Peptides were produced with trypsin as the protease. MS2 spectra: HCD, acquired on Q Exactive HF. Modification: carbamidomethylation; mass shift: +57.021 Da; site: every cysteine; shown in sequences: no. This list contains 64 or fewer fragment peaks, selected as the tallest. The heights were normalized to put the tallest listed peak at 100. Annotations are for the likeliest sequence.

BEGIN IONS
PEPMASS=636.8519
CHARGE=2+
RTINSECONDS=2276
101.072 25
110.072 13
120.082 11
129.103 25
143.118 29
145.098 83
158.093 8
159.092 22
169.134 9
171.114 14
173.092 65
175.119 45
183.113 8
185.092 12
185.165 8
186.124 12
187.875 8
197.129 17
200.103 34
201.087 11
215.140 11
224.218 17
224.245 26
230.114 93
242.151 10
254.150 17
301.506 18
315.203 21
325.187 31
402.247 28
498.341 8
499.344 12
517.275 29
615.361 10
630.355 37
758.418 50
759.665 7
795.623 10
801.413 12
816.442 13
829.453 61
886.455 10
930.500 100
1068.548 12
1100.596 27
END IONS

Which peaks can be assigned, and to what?
y1 175.119 | y3 402.247 | y4 517.275 | y5 630.355 | y6 758.418 | y7 829.453 | y8 930.500 | y10 1100.596 | b2 173.092 | b3 230.114 | y1-17 158.093 | b4-18 325.187 | a2 145.098 | int(GL-28) 143.118 | int(GL) 171.114 | int(LT-18) 197.129 | int(AQ) 200.103 | int(LT) 215.140 | int(QL) 242.151 | imm(Q) 101.072

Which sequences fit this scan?
TAGLTAQLDQVR (99%)